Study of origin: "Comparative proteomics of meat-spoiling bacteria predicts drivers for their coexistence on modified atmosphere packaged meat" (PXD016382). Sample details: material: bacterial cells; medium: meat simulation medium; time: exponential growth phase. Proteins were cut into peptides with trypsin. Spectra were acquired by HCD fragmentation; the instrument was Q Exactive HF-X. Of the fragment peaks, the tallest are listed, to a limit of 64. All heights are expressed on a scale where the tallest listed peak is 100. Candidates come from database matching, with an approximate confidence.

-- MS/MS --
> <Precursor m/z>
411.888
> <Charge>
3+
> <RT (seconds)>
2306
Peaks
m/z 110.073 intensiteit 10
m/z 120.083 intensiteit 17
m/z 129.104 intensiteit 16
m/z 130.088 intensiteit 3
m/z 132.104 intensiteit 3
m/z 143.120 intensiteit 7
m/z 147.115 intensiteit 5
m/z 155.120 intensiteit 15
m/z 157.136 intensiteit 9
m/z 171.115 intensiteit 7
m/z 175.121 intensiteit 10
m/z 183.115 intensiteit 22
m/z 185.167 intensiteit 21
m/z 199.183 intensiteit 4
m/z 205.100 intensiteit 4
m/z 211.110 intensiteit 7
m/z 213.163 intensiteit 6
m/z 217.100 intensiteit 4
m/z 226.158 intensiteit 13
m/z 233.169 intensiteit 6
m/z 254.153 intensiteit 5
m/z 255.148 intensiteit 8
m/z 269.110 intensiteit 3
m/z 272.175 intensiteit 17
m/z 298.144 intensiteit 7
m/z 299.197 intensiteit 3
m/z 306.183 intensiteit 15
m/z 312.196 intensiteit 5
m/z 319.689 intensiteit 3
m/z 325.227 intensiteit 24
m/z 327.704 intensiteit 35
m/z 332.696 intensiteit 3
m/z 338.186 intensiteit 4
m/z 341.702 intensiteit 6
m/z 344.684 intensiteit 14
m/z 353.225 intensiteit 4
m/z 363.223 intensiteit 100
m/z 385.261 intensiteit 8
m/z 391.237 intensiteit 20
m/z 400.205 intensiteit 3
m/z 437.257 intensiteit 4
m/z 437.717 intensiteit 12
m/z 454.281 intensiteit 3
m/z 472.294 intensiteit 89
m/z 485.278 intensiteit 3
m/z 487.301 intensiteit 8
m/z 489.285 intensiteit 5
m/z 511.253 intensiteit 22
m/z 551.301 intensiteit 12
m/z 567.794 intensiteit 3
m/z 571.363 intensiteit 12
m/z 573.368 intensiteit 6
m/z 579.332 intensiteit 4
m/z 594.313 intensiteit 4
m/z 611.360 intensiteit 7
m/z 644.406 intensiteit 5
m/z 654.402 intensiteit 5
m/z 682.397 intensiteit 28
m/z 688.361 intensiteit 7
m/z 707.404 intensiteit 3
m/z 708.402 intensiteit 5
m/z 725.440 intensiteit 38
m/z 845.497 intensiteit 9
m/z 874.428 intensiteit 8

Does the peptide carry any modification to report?
No, none.

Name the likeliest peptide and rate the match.
VLFGEHNVYR
Posterior probability: 0.99

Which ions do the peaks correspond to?
y1 175.12 | y2 338.19 | y3 437.26 | y4 551.30 | y5 688.36 | y5++ 344.68 | y7 874.43 | y7++ 437.72 | y8++ 511.25 | y9++ 567.79 | b2 213.16 | y6-H2O++ 400.21 | a2 185.17 | imm H 110.07 | imm F 120.08

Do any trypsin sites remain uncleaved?
The peptide contains none.